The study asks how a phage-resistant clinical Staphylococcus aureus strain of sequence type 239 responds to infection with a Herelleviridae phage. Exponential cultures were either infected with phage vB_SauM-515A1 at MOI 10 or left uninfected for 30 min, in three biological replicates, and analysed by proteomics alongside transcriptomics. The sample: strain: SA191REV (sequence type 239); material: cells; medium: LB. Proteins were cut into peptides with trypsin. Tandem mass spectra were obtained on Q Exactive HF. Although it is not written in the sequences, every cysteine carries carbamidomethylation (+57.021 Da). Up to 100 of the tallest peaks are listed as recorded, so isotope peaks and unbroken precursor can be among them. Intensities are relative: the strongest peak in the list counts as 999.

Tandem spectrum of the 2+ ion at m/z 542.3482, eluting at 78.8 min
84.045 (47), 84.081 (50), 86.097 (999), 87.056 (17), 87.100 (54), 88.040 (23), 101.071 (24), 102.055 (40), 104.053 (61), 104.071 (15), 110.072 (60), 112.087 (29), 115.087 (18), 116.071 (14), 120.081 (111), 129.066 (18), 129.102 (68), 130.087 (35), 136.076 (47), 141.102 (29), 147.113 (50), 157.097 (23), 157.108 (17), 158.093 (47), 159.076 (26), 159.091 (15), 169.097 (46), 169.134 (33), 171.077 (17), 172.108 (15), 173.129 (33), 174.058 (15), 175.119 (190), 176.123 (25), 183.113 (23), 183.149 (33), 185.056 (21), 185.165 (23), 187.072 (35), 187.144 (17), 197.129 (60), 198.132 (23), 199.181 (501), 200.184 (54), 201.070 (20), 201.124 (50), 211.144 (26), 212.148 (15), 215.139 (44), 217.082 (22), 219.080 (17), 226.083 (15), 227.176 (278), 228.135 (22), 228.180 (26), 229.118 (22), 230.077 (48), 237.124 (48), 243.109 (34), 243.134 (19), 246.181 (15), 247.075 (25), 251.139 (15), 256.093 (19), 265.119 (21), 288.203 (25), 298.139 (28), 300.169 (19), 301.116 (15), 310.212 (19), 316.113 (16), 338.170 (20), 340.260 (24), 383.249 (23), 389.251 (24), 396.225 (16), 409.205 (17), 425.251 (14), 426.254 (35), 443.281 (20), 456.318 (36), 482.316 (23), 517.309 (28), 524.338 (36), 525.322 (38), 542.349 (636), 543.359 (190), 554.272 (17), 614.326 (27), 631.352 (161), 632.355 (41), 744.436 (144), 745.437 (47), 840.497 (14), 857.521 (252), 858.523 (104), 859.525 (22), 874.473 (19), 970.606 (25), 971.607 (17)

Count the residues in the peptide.
9 residues long.

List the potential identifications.
IILLNQTLR (very high)

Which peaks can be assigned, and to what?
imm. L/I at 86.10; parent++ at 542.35; a2 at 199.18; b2 at 227.18; y7 at 857.52; y1 at 175.12; y5 at 631.35; y6 at 744.44; y7 iso1 at 858.52; int. TL-H2O at 197.13; imm. L/I iso1 at 87.10; a2 iso1 at 200.18; y1-NH3 at 158.09; imm. Q-NH3 at 84.05; y6 iso1 at 745.44; int. TL at 215.14; y5 iso1 at 632.36; int. NQ at 243.11; imm. R-NH3 at 112.09; y4 at 517.31; y5-NH3 at 614.33; b2 iso1 at 228.18; y1 iso1 at 176.12; y8 at 970.61; y2 at 288.20; y3 at 389.25; imm. Q at 101.07; b3 at 340.26; int. LN at 228.14; y7 iso2 at 859.53; y1-H2O at 157.11; int. TL-CO at 187.14; imm. N at 87.06; y8 iso1 at 971.61; y7-NH3 at 840.50